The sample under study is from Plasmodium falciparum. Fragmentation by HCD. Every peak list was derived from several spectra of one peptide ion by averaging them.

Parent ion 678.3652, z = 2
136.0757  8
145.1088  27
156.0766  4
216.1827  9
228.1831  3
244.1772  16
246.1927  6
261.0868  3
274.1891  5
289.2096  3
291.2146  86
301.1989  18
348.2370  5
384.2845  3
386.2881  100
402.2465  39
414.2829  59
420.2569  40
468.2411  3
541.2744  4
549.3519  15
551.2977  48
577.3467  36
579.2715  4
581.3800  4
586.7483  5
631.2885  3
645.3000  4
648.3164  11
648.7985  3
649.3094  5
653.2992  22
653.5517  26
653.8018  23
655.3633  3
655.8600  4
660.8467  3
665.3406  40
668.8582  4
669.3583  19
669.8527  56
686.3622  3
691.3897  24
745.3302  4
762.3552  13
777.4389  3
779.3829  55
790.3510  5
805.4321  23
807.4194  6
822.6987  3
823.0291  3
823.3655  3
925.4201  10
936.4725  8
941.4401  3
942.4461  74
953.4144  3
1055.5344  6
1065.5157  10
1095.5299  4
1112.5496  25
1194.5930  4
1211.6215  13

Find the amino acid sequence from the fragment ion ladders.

A neutral mass of 1354.716 Da follows from the precursor at m/z 678.3652 with charge 2+.

y ions, from the C-terminus, starting at water plus a proton (19.018):
y1 291.2146: +272.1968 = K(+144.10)
y2 420.2569: +129.0423 = E
y3 551.2977: +131.0408 = M
y4 665.3406: +114.0429 = N
y5 779.3829: +114.0423 = N
y6 942.4461: +163.0632 = Y
y7 1055.5344: +113.0883 = L/I
y8 1112.5496: +57.0152 = G
MH+ - last y ion: 243.17 = V with the terminal +144.10

The b-ion series, read from the N-terminus, with a start of 1.007 (one proton):
b1 244.1772: +243.1699 = V with the terminal +144.10
b2 301.1989: +57.0217 = G
b3 414.2829: +113.0840 = L/I
b4 577.3467: +163.0638 = Y
b5 691.3897: +114.0430 = N
b6 805.4321: +114.0424 = N
b7 936.4725: +131.0404 = M
b8 1065.5157: +129.0432 = E
Delta mass, final b ion to full peptide (MH+ minus water): 272.20 = K(+144.10)

Peptide match (+144.10)-VGIYNNMEK(+144.10); calc. mass 1354.716 Da. These steps cannot tell L from I.

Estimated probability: 0.99
Marked peaks:
- 291.2146: y1
- 420.2569: y2
- 551.2977: y3
- 665.3406: y4
- 779.3829: y5
- 942.4461: y6
- 1055.5344: y7
- 1112.5496: y8
- 244.1772: b1
- 301.1989: b2
- 414.2829: b3
- 577.3467: b4
- 691.3897: b5
- 805.4321: b6
- 936.4725: b7
- 1065.5157: b8
- 274.1891: y1-NH3
- 402.2465: y2-H2O
- 648.3164: y4-NH3
- 762.3552: y5-NH3
- 925.4201: y6-NH3
- 1095.5299: y8-NH3
- 216.1827: a1
- 386.2881: a3
- 549.3519: a4
- 777.4389: a6
- 669.3583: parent-H2O 2+
- 669.8527: parent-NH3 2+
- 261.0868: internal ME
- 136.0757: immonium Y
- 145.1088: tag ion
- 649.3094: y4-NH3 isotope